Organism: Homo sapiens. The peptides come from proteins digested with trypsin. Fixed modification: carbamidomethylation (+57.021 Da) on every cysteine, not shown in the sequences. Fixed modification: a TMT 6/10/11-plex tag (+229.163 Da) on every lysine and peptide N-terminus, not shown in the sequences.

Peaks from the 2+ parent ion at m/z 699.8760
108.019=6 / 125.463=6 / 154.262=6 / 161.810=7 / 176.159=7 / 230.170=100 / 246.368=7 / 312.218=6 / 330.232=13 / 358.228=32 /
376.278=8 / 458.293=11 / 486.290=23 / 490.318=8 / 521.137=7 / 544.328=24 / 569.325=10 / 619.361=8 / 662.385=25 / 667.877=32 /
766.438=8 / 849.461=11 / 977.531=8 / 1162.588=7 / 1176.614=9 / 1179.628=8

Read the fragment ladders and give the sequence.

Precursor (2+) at m/z 699.8760: neutral mass 1397.737 Da.

y series, C-terminal residue first, counted from water plus a proton (19.018):
y1 376.278: +357.260 = K(+229.16)
y2 490.318: +114.040 = N
y3 619.361: +129.043 = E
y4 766.438: +147.077 = F
From the last y ion up to MH+: 632.31 = a gap that this step does not resolve

b series | from N-terminus | start H+ (1.007):
b1 358.228: +357.221 = Q with the terminal +229.16
b2 486.290: +128.062 = Q

From b 486.290, y 766.438 and the neutral mass: 147.02 = M(+15.99)

Peptide match QQM(+15.99)FENK; calc. mass 1397.738 Da.

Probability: 99%
Labelled peaks: 230.170 -> tag ion; 330.232 -> a1; 358.228 -> b1; 376.278 -> y1; 458.293 -> a2; 486.290 -> b2; 490.318 -> y2; 569.325 -> b3-64; 619.361 -> y3; 667.877 -> precursor-64^2; 766.438 -> y4; 977.531 -> y6-64